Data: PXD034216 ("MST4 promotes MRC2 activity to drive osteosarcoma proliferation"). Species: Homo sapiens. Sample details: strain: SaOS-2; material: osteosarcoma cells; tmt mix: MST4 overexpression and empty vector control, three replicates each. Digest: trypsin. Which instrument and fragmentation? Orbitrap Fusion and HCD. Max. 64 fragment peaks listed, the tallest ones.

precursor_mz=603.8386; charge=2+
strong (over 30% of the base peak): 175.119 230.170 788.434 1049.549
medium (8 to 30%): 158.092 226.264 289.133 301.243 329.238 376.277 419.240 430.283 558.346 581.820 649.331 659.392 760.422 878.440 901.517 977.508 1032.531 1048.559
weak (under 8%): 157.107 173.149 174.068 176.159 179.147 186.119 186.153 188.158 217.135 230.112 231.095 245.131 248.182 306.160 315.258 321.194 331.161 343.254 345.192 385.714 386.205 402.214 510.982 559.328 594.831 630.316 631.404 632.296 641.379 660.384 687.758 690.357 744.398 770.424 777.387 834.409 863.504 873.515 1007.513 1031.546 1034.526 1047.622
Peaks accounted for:
230.170: tag ion
175.119: y1
788.434: b5
878.440: y7
301.243: a1
901.517: b6
329.238: b1
419.240: y3
659.392: b4
289.133: y2-NH3
558.346: b3
158.092: y1-NH3
430.283: b2
649.331: y5
402.214: y3-NH3
230.112: internal TQ
306.160: y2
641.379: b4-H2O
594.831: precursor-H2O++
770.424: b5-H2O
777.387: y6
217.135: internal LM-CO
157.107: y1-H2O
245.131: internal LM
231.095: internal TE
331.161: internal TQT
Peptide call: [TMT6plex]-VTQTELMR
How sure: very high, 99%
Mods: a TMT 6/10/11-plex tag on the N-terminus
Molecular formula: C48[13C]4H92N13[15N]O16S
Calculated monoisotopic mass: 1205.6641 Da
Error: -1.2 ppm
Backbone bonds with an ion: 7 of 7
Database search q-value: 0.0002
From protein: A-kinase anchor protein 9 (AKAP9, Q99996)
Residues: 1873-1880
Species: Homo sapiens
Observed mass: 1205.663 Da
Stretches of unproven order: none